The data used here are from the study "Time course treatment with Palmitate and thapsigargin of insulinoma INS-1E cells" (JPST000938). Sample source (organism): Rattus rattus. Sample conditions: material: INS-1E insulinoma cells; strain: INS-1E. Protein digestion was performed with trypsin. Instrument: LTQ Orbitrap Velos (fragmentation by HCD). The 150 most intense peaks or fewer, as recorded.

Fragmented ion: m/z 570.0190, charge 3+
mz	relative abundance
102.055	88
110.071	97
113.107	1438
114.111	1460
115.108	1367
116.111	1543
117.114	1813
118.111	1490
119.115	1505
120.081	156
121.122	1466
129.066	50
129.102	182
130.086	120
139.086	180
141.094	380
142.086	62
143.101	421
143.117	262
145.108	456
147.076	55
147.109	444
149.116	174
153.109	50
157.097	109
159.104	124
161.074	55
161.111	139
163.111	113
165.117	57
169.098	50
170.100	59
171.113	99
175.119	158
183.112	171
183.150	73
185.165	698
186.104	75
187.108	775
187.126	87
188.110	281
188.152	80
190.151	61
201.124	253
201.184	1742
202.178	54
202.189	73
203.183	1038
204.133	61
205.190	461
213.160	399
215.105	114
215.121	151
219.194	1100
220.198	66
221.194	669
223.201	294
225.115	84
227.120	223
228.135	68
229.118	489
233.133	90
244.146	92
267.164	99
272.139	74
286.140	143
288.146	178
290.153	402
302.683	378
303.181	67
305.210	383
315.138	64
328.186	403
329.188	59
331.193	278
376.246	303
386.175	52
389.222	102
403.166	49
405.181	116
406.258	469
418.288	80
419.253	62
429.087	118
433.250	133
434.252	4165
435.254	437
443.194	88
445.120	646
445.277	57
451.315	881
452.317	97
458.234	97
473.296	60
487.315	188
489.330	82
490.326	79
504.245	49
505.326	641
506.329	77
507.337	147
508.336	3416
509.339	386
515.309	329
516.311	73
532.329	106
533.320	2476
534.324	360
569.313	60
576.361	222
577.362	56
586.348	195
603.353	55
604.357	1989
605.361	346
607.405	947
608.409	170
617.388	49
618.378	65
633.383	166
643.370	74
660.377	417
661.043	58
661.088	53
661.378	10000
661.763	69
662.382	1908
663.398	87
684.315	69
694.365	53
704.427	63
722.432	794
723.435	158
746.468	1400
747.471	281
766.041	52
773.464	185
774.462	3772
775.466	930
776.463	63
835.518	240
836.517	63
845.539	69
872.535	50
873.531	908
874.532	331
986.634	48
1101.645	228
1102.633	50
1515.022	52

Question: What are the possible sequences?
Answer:
* [+304.2054]-EVAGIVLDVGK[+304.2054] | high

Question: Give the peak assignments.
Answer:
- immonium E, 102.055
- reporter ion, 113.107
- reporter ion, 114.111
- reporter ion, 115.108
- reporter ion, 116.111
- reporter ion, 117.114
- reporter ion, 118.111
- reporter ion, 119.115
- reporter ion, 121.122
- internal AG, 129.066
- internal VG-CO, 129.102
- internal VA-CO, 143.117
- internal VG, 157.097
- internal VA, 171.113
- internal IV-CO, 185.165
- internal DV-CO, 187.108
- internal LD-CO, 201.124
- internal IV, 213.160
- internal DV, 215.105
- internal VAG, 228.135
- internal LD, 229.118
- tag ion, 305.210
- internal VLD, 328.186
- internal VLD M+1, 329.188
- a1+, 406.258
- b1+, 434.252
- b1+ M+1, 435.254
- y1+, 451.315
- y1+ M+1, 452.317
- y2-H2O+, 490.326
- a2+, 505.326
- a2+ M+1, 506.329
- y2+, 508.336
- y2+ M+1, 509.339
- b2-H2O+, 515.309
- b2-H2O+ M+1, 516.311
- b2+, 533.320
- b2+ M+1, 534.324
- a3+, 576.361
- a3+ M+1, 577.362
- b3-H2O+, 586.348
- b3+, 604.357
- b3+ M+1, 605.361
- y3+, 607.405
- y3+ M+1, 608.409
- a4+, 633.383
- b4-H2O+, 643.370
- b4+, 661.378
- b4+ M+1, 662.382
- y4-H2O+, 704.427
- y4+, 722.432
- y4+ M+1, 723.435
- a5+, 746.468
- a5+ M+1, 747.471
- b5+, 774.462
- b5+ M+1, 775.466
- b5+ M+2, 776.463
- y5+, 835.518
- y5+ M+1, 836.517
- a6+, 845.539
- b6+, 873.531
- b6+ M+1, 874.532
- b8+, 1101.645
- b8+ M+1, 1102.633

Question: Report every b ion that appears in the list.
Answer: b1, b2, b3, b4, b5, b6 and b8.

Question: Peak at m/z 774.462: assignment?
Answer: m/z 774.462 is identified as b5+, representing the first 5 residues (EVAGI), charge 1+.

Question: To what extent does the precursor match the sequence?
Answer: Using the theoretical m/z of 570.0203, one obtains an error of -2.4 ppm.

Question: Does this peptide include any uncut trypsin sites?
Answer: Missed cleavages: none.